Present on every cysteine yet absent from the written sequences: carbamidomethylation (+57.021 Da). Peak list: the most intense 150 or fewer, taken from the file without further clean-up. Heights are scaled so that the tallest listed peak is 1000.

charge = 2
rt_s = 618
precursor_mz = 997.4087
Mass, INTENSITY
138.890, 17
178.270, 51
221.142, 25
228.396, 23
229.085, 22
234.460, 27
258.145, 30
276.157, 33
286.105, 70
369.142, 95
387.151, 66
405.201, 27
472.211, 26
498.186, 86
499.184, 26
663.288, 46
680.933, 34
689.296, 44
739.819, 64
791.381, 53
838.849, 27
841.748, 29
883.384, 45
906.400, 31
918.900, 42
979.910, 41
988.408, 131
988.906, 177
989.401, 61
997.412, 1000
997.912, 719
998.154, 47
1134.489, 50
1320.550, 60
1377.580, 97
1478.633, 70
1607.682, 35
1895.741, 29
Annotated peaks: p^2 997.412; p^2 iso1 997.912; p-NH3^2 988.906; p-H2O^2 988.408; y12 1377.580; b4-H2O 369.142; b5-H2O 498.186; b3 286.105; y13 1478.633; b4 387.151; y13^2 739.819; p-NH3^2 iso1 989.401; y11 1320.550; y6 791.381; y9 1134.489; y5 663.288; y16^2 883.384; y12^2 689.296; y17^2 918.900; y14 1607.682; y2 276.157; y7 906.400; y2-H2O 258.145; y3 405.201; b2 229.085
First choice: (fo)-EAGTETGGENNDKEEEEK
Confidence in the match: 90%
Lower-ranked matches: nothing close
Elemental formula: C77H120N22O40
Calculated mass: 1992.8032 Da
Precursor mass error: -0.2 ppm
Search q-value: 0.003
Protein match: Histone-lysine N-methyltransferase EZH2 (EZH2, Q15910)
Taxon: Homo sapiens
Order not shown by the fragments: G8-E9, E17-K18

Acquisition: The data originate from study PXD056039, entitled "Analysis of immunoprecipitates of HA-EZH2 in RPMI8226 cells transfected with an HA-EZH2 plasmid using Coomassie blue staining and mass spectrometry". Organism: Homo sapiens. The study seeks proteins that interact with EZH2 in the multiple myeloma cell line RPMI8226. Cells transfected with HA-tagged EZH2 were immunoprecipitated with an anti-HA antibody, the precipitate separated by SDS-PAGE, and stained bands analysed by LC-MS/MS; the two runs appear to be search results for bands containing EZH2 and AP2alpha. The sample: strain: RPMI8226; material: myeloma cell line immunoprecipitate; genotype: transfected with HA-EZH2 plasmid; treatment: anti-HA immunoprecipitation (bait HA-EZH2); extract: anti-HA immunoprecipitate, SDS-PAGE gel band, trypsin digest. Proteins were cut into peptides with trypsin. MS/MS on LTQ Orbitrap, fragmentation by HCD.